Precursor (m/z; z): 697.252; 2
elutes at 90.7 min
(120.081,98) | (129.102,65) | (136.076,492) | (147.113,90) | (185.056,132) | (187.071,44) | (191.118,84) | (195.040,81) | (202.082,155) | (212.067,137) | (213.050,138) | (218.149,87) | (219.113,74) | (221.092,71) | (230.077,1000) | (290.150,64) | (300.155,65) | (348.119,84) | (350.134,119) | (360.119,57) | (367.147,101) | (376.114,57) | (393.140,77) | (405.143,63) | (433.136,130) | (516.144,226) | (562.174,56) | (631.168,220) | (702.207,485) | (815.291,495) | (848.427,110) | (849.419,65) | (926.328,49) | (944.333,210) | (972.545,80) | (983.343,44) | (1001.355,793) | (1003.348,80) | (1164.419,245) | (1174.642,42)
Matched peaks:
  230.077 b2
  1001.355 y9
  815.291 y7
  136.076 Y immonium
  702.207 y6
  1164.419 y10
  516.144 y4
  631.168 y5
  944.333 y8
  202.082 a2
  213.050 b2-NH3
  212.067 b2-H2O
  433.136 b4-NH3
  350.134 int(YGE)
  367.147 y3
  147.113 y1
  218.149 y2
  393.140 b3
  221.092 int(YG)
  300.155 int(GEL)
  129.102 y1-H2O
  376.114 b3-NH3
  562.174 b5-NH3
  926.328 y8-H2O
  983.343 y9-H2O
  187.071 int(GE)
Best hit: DNYGELADC[Methylthio]C[Methylthio]AK 99%
Modifications: methylthio (MMTS) blocking on C9 and methylthio (MMTS) blocking on C10
Formula: C54H84N14O21S4
Intensity explained: 84%
Bond coverage: 10 of 11
Neutral mass: 1392.489 Da

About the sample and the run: Organism(s): Rattus norvegicus. The sample: strain: BXH6 recombinant inbred; material: liver; genotype: wild type. Digest: trypsin. These are HCD spectra acquired on Orbitrap Exploris 480.